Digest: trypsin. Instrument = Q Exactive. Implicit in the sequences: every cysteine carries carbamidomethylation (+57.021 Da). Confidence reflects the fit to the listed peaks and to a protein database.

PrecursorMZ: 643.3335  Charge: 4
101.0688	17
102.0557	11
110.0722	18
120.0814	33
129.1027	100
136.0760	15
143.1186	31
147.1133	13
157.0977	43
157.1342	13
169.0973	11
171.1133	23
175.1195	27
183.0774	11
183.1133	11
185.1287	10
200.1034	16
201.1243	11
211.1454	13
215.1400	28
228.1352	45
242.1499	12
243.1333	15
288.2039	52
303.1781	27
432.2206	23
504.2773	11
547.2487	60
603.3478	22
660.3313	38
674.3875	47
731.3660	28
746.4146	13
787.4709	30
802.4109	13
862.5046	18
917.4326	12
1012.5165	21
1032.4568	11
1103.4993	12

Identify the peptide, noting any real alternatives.
GVAVAAIDKVLSNTQADDAAIDEQR
Probability: 0.99

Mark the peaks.
a_2 at 129.1027 | y_4 at 547.2487 | b_3 at 228.1352 | b_2 at 157.0977 | y_5 at 660.3313 | internal VA-CO at 143.1186 | y_6 at 731.3660 | y_1 at 175.1195 | y_2 at 303.1781 | y_3 at 432.2206 | internal VA at 171.1133 | internal QA at 200.1034 | y_7 at 802.4109 | internal AI-CO at 157.1342 | y_10 at 1103.4993 | internal AVA at 242.1499 | y_8 at 917.4326 | y_9 at 1032.4568 | immonium E at 102.0557 | internal LS-H2O at 183.1133 | internal LS at 201.1243 | internal AI at 185.1287

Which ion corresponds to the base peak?
Identity of m/z 129.1027: a_2 - the first 2 residues (GV), charge 1+, minus CO.